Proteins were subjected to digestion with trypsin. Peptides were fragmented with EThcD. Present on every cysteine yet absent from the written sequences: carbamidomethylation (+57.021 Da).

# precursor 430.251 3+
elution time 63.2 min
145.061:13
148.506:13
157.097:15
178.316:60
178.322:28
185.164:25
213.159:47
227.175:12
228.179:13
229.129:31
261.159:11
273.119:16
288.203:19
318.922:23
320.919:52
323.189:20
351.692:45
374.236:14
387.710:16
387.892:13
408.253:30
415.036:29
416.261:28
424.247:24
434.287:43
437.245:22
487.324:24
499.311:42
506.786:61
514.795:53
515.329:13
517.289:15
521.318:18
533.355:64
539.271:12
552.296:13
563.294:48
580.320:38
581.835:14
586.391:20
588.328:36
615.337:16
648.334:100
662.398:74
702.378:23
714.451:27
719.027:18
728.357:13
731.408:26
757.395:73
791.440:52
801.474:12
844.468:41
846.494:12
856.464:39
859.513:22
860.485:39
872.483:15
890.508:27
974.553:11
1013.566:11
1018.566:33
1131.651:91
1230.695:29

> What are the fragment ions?
y2+ at 288.203, y3+ at 416.261, y4+ at 515.329, y7+ at 872.483, y8++ at 514.795, y9++ at 588.328, z4+ at 499.311, z6+ at 757.395, z7+ at 856.464, z8++ at 506.786, z9++ at 580.320, b2+ at 261.159, b5++ at 323.189, b6++ at 387.710, b7++ at 437.245, c3+ at 434.287, c4+ at 533.355, c5+ at 662.398, c6+ at 791.440, c7+ at 890.508, c8+ at 1018.566, c9+ at 1131.651, z8+H+ at 1013.566, precursor-H2O+++ at 424.247

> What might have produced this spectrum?
LFRVEEVQLR (99%)

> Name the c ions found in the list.
c3, c4, c5, c6, c7, c8 and c9.

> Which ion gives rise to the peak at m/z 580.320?
Identity of m/z 580.320: z9++ - the last 9 residues (FRVEEVQLR), charge 2+.

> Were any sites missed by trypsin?
1 missed: after R3.